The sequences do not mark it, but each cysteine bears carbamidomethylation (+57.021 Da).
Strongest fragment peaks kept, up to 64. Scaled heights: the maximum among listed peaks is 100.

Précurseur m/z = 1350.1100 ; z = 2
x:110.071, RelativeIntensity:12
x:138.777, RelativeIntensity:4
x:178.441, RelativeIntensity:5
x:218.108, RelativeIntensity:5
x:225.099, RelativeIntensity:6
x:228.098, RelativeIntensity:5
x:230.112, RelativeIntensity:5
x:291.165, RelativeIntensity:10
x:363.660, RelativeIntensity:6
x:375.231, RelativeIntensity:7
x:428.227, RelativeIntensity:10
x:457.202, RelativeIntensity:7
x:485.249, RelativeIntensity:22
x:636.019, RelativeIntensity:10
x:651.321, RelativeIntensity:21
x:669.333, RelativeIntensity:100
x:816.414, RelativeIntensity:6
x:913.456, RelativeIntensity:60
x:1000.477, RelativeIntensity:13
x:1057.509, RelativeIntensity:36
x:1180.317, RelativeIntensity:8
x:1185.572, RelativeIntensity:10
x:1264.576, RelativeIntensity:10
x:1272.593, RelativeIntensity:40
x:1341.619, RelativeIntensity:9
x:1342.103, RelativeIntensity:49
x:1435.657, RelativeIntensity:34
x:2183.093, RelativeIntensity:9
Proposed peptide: MMSSASAAGTQQIYSQGSPFPSGHSGK
Estimated probability: 90%
Could also be: nothing close
Mods: none; Mass error: -2.3 ppm; Explained intensity: 78%; Bond coverage: 11 of 26; Neutral mass: 2698.205 Da
Peaks accounted for:
110.071	H immonium
225.099	internal HS
230.112	internal TQ
291.165	y3
428.227	y4
485.249	y5
651.321	y7-H2O
669.333	y7
816.414	y8
913.456	y9
1000.477	y10
1057.509	y11
1185.572	y12
1264.576	b13
1272.593	y13
1341.619	precursor-NH3^2
1435.657	y14

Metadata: Species: Homo sapiens. Proteolytic enzyme: trypsin. Which fragmentation method? HCD.